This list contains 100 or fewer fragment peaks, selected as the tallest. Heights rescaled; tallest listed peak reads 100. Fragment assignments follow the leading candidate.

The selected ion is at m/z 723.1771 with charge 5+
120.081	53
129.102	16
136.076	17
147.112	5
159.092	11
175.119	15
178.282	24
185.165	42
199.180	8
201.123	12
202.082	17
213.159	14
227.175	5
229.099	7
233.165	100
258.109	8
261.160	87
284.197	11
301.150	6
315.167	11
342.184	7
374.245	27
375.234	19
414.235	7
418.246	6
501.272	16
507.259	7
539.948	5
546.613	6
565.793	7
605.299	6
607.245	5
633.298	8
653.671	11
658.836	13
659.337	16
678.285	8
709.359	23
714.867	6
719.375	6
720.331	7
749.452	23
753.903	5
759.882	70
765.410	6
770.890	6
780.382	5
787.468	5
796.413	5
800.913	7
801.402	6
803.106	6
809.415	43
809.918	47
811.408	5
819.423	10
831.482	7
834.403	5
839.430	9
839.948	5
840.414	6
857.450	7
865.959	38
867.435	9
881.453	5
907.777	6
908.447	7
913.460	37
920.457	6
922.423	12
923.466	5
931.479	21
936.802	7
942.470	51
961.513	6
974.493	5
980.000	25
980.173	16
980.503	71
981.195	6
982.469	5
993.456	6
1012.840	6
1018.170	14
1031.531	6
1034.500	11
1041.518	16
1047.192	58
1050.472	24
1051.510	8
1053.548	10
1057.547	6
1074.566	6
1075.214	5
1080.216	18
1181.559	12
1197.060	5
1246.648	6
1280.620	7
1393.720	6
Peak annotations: 175.119 [y1] | 749.452 [y6] | 375.234 [y6^2+] | 501.272 [y8^2+] | 565.793 [y9^2+] | 658.836 [y10^2+] | 709.359 [y11^2+] | 759.882 [y12^2+] | 809.415 [y13^2+] | 539.948 [y13^3+] | 865.959 [y14^2+] | 931.479 [y15^2+] | 980.000 [y16^2+] | 653.671 [y16^3+] | 1053.548 [y17^2+] | 913.460 [y22^3+] | 942.470 [y23^3+] | 980.173 [y24^3+] | 1018.170 [y25^3+] | 1047.192 [y26^3+] | 1080.216 [y27^3+] | 261.160 [b2] | 374.245 [b3] | 787.468 [b7] | 753.903 [b13^2+] | 800.913 [y13-NH3^2+] | 857.450 [y14-NH3^2+] | 233.165 [a2] | 185.165 [internal LV-CO] | 201.123 [internal LS] | 202.082 [internal SN] | 213.159 [internal LV] | 229.099 [internal PM] | 301.150 [internal VSN] | 315.167 [internal SNL] | 342.184 [internal PML] | 414.235 [internal LVSN] | 633.298 [internal PTRYD] | 120.081 [imm(F)] | 136.076 [imm(Y)] | 159.092 [imm(W)] | 659.337 [y10^2+ iso1] | 809.918 [y13^2+ iso1]
Proposed peptide: IFLVSNLSPTRYDFPMLVTTWEHDLPAHRR
Est. probability: 0.99
Chemical formula: C166H251N45O44S; Calculated monoisotopic mass: 3610.8507 Da; Precursor error: -0.4 ppm; Matched intensity: 68%; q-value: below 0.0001; Neutral mass: 3610.849 Da; Order not fixed by the main ion series: I1-F2, P9-D13, H23-D24, L25-R29

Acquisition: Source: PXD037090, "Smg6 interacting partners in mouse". Taxonomy: Mus musculus. Recorded for this sample: material: chromatoid body from testis; genotype: control (Smg6 floxed, Ngn3-Cre negative); extract: DDX4 immunoprecipitation (chromatoid body isolation). Digestion of the proteins employed trypsin. The instrument was LTQ Orbitrap Elite, and the fragmentation method was HCD.